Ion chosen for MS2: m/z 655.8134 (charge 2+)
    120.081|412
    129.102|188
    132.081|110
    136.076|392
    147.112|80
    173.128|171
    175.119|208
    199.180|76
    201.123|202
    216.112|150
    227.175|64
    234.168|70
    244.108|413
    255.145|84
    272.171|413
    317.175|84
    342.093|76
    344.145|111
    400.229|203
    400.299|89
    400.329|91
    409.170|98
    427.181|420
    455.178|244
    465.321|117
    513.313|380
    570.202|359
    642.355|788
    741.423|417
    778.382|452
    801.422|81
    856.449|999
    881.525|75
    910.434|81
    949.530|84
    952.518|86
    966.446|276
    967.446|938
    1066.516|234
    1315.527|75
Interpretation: [Gln->pyro-Glu]-QDDIDVEIQPR [firm]
PTMs: cyclisation to pyroglutamate on the N-terminus
Formula: C55H87N15O22
Calculated monoisotopic mass: 1309.6150 Da
Precursor error: -2.1 ppm
Bond coverage: 8 of 10
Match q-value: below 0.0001
Residues whose order the peaks leave open: Q1-D3
Labelled peaks:
y7	856.449
y5	642.355
a4	427.181
y6	741.423
y2	272.171
y4	513.313
b5	570.202
b4	455.178
y1	175.119
y3	400.229
internal DDI	344.145
y2-NH3	255.145
b3	342.093

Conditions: Biological source: Schistosoma mansoni. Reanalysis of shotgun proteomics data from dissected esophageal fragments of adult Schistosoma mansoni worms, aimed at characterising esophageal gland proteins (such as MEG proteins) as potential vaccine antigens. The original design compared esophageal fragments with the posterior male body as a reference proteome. Sample details: material: esophageal fragment of adult worm; time: adult, 45 days after mouse infection. Enzyme: trypsin. The experiment used Q Exactive HF as its mass spectrometer.